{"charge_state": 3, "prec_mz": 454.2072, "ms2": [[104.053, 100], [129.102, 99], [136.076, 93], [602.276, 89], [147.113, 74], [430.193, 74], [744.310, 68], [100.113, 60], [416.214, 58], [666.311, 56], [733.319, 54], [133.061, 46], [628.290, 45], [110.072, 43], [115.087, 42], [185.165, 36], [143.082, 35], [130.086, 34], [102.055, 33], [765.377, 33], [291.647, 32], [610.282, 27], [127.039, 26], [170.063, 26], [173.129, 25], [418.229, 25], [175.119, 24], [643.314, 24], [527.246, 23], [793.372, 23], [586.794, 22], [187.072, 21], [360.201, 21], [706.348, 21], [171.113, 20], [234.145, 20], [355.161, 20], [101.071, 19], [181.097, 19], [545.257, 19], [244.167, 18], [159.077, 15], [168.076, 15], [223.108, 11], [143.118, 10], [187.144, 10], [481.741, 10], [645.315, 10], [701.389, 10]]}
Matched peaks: 102.055 immonium E, 104.053 immonium M, 129.102 y1-H2O, 130.086 y1-NH3, 147.113 y1, 416.214 y4, 430.193 b4, 527.246 b5, 545.257 y5, 602.276 y6, 610.282 b6-H2O, 628.290 b6, 733.319 y7
Candidate: KADDPTMGEGPDK (99%)
Modifications: none
Formula: C55H89N15O23S
Theoretical neutral mass: 1359.5976 Da
Share of listed intensity explained: 42%
Bond coverage: 7 of 12
Protein match: Syntaxin-binding protein 1 (Stxbp1, O08599)
Organism: Mus musculus
Specificity: one end was not made by the enzyme

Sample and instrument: Material from Mus musculus was analysed. Recorded for this sample: material: brain. Enzyme used for proteolysis: trypsin. Instrument | Q Exactive.